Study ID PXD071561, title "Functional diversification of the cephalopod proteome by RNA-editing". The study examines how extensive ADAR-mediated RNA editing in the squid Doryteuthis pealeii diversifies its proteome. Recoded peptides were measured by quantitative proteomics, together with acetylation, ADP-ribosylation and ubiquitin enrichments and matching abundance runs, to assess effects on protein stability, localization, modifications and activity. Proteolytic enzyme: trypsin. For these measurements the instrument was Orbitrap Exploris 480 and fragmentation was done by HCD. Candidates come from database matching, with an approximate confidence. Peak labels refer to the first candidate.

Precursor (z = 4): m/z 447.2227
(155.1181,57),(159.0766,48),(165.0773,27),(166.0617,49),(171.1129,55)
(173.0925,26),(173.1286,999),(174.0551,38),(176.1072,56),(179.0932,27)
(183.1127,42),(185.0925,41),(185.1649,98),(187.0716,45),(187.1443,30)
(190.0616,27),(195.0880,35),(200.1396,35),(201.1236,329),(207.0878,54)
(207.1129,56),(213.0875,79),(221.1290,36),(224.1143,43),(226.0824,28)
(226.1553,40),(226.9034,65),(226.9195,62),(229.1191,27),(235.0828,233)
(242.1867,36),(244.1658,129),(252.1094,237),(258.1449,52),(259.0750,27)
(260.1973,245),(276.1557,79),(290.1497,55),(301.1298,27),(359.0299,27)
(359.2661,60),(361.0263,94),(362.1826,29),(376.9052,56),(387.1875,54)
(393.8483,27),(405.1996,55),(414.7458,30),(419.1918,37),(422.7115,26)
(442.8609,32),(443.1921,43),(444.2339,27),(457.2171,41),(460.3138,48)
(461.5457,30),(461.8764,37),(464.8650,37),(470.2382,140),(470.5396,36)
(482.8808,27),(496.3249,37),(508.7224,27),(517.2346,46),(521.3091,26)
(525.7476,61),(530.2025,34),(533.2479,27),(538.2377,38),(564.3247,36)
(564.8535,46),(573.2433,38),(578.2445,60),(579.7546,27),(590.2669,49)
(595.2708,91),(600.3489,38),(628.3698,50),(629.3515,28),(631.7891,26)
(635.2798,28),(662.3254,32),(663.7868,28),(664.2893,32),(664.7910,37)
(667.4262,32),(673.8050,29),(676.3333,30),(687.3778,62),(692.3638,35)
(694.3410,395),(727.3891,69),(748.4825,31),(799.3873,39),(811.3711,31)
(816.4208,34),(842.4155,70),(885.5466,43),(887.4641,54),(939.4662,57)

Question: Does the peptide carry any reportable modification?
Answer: Yes. The peptide carries the following: oxidation on M10.

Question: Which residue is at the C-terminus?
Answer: Lysine, K.

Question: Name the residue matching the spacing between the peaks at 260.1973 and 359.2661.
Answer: gap=99.0688; residue=valine (V); residue mass=99.0684

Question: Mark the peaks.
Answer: a2 = 224.1143, b2-NH3 = 235.0828, y2-H2O = 242.1867, b2 = 252.1094, y2 = 260.1973, y3 = 359.2661, b9^3 = 393.8483, b10^3 = 442.8609, b10^3+i = 443.1921, b7^2 = 457.2171, y4 = 460.3138, b8-NH3^2 = 517.2346, b8^2 = 525.7476, b4 = 530.2025, b9^2 = 590.2669, b10^2 = 663.7868, b10^2+i = 664.2893, b10^2+2i = 664.7910

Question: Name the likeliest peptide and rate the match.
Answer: NHYDNLRHEM(+15.99)TVLK
Conf.: 99%

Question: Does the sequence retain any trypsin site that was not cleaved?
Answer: 1 left uncut: after R7.

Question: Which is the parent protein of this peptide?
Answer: Myosin heavy chain V (MyoV, Q9U487), residues 1071 to 1084.

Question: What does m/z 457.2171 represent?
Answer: m/z 457.2171 is assigned as b7^2, that is, the first 7 residues (NHYDNLR), charge 2+.